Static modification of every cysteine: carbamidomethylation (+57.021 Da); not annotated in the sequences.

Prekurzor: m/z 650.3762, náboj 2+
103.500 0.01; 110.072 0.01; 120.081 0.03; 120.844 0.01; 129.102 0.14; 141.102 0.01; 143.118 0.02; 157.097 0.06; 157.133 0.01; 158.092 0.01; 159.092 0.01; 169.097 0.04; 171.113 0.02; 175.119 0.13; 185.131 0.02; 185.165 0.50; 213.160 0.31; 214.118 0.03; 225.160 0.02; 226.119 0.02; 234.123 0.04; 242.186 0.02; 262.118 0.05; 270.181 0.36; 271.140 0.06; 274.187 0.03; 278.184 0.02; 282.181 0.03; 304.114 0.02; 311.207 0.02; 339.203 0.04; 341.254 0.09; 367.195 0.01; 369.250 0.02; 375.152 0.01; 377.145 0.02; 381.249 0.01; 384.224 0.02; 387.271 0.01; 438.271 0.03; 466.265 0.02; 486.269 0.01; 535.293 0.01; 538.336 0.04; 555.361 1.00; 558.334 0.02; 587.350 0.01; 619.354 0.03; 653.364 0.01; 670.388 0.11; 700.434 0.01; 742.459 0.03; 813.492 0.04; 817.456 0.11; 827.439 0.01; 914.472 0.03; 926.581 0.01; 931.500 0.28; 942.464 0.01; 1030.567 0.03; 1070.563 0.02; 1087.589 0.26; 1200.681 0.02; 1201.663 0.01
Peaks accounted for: y1+ +R (175.119); y2+ +V (274.187); y3+ +L (387.271); y5+ +PA (555.361); y6+ +D (670.388); y7+ +F (817.456); y8+ +N (931.500); y9+ +V (1030.567); y10+ +G (1087.589); y11+ +L (1200.681); b2+ +VL (213.160); b3+ +G (270.181); b4+ +V (369.250); y1-NH3+ (158.092); y5-NH3+ (538.336); y6-NH3+ (653.364); y8-NH3+ (914.472); y10-NH3+ (1070.563); y10-H2O++ (535.293); b5-NH3+ (466.265); a2+ (185.165); a3+ (242.186); a4+ (341.254); internal-GV-CO (129.102); internal-PA-CO (141.102); internal-LG-CO (143.118); internal-GV (157.097); internal-PA (169.097); internal-LG (171.113); internal-VN (214.118); internal-NF-CO (234.123); internal-NF (262.118); internal-GVN (271.140); internal-PAL (282.181); internal-NFD (377.145); internal-PALV (381.249); internal-LGVN (384.224); immonium F (120.081)
Shortlist:
#1 VLGVNFDPALVR, probability 0.99
Modified residues: none
Molecular formula: C60H98N16O16
Monoisotopic mass: 1298.7347 Da
Intensity explained: 90%
Bond coverage: 10 of 11
Neutral mass: 1298.738 Da
Stretches of unproven order: P8-A9

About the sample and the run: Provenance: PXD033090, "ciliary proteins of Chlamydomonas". The material is from Chlamydomonas reinhardtii. Proteolysis: trypsin. MS2 spectra: HCD, acquired on Q Exactive HF.